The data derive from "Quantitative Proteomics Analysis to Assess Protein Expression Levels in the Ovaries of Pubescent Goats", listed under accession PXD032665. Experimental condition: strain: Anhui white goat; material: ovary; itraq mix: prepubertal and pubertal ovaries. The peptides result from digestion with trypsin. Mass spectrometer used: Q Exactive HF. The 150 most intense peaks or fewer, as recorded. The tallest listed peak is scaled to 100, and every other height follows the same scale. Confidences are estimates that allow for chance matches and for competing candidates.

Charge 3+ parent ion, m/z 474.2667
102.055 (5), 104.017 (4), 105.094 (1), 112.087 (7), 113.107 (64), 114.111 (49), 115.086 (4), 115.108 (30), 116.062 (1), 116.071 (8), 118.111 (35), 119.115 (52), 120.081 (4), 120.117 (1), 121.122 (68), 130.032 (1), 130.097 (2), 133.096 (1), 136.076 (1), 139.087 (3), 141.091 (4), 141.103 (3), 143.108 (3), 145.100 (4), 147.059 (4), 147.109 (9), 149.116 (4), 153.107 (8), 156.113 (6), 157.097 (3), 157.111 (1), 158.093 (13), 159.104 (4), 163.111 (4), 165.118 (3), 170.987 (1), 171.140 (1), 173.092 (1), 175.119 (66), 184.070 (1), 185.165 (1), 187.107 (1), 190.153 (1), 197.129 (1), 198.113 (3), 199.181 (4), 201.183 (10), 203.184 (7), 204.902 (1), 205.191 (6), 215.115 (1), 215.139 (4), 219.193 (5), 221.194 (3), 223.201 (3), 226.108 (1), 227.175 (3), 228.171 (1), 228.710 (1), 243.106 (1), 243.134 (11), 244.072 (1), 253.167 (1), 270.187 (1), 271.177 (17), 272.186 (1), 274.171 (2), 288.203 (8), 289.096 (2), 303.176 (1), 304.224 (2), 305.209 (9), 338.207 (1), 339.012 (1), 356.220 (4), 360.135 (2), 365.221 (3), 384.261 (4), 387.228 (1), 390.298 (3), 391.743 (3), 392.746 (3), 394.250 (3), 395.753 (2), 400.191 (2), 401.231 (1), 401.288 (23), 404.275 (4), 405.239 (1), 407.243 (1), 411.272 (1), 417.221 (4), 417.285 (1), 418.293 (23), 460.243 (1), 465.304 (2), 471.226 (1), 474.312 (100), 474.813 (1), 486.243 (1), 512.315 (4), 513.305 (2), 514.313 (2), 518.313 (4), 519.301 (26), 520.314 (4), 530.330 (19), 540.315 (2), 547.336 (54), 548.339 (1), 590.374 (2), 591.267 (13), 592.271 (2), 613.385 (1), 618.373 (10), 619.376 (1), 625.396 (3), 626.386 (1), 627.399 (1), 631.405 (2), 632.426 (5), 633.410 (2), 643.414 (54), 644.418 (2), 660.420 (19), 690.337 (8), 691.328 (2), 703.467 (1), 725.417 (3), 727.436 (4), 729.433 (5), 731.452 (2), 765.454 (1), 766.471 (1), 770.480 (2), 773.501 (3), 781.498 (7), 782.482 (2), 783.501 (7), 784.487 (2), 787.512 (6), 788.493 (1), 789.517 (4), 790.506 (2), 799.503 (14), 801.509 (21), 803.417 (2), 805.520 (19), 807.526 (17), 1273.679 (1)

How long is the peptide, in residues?
Number of residues: 10.

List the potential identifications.
- (itraq8)-VDVLVC(pam)NAGR, probability 90%

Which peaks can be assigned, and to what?
112.087 is immonium R-NH3, 113.107 is reporter ion, 114.111 is reporter ion, 115.108 is reporter ion, 118.111 is reporter ion, 119.115 is reporter ion, 120.117 is reporter ion, 121.122 is reporter ion, 158.093 is y1-NH3, 175.119 is y1, 215.115 is y2-NH3, 243.106 is internal-NAG, 303.176 is y3, 360.135 is internal-C(pam)NA, 400.191 is y4-NH3, 404.275 is b1, 417.221 is y4, 519.301 is b2, 590.374 is a3, 591.267 is y5, 592.271 is y5 M+1, 618.373 is b3, 619.376 is b3 M+1, 690.337 is y6, 703.467 is a4, 731.452 is b4, 803.417 is y7

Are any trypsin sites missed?
Missed cleavages: none.